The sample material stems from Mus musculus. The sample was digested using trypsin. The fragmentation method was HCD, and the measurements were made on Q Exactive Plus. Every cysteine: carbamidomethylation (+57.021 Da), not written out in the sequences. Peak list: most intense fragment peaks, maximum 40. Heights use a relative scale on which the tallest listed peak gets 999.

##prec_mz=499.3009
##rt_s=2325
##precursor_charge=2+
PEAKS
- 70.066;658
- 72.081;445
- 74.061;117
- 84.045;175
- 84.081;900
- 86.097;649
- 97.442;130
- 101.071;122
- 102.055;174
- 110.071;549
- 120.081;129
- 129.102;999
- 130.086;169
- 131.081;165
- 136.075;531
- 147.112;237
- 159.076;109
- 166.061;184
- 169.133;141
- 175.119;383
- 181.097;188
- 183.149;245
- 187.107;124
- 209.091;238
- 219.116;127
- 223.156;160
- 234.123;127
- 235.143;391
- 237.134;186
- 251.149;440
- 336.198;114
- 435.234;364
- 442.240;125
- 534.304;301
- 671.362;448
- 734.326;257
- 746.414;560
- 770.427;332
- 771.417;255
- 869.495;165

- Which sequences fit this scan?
  KVVHVPYR (confidence 0.99)

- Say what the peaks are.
  70.066  imm(P)
72.081  imm(V)
84.081  imm(K-NH3)
110.071  imm(H)
136.075  imm(Y)
175.119  y1
435.234  y3
534.304  y4
671.362  y5
770.427  y6
869.495  y7

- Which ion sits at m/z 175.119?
  It is y1 at m/z 175.119: the last residue (R), charge 1+.

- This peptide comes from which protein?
  Kinesin-like protein KIF21B (Kif21b, Q9QXL1), residues 317 to 324.

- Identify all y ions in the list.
  y1, y3, y4, y5, y6 and y7.

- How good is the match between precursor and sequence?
  Theoretical m/z 499.3007; mass error +0.4 ppm.